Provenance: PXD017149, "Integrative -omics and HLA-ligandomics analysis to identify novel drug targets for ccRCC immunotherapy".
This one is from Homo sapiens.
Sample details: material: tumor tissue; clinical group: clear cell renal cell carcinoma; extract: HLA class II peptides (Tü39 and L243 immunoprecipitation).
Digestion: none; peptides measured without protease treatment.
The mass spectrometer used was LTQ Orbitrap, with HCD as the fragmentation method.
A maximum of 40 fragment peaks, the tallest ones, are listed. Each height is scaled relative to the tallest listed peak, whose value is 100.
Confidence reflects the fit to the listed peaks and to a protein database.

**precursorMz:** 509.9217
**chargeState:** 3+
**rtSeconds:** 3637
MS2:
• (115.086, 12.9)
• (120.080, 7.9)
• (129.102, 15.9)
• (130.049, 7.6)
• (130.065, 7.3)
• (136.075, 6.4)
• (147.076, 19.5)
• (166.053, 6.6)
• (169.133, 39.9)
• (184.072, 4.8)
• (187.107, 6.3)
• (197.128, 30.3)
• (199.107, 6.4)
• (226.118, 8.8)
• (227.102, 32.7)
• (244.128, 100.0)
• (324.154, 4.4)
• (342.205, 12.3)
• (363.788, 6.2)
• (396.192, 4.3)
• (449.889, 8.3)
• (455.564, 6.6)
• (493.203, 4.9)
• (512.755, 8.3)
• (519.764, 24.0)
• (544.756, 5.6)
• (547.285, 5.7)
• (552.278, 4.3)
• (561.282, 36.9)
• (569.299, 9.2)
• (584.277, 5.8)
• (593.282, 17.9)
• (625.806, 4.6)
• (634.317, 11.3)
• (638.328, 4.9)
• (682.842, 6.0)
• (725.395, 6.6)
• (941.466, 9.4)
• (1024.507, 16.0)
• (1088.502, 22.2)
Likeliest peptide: VPPEWKALTDM(+15.99)PQ (90%)
Formula: C69H106N16O21S; Theoretical neutral mass: 1526.7439 Da; Share of listed intensity explained: 55%; Cleavages seen: 4 of 12; Protein's organism: Homo sapiens
Peak labels: y1-NH3 (130.049); y1 (147.076); a2 (169.133); b2 (197.128); y2-H2O (226.118); y2-NH3 (227.102); y2 (244.128); PPE internal (324.154); y9-NH3 2+ (544.756); b10 2+ (569.299); b11-NH3 2+ (634.317); PPEWK internal (638.328); b12-NH3 2+ (682.842); PEWKAL internal (725.395); y9-NH3 (1088.502)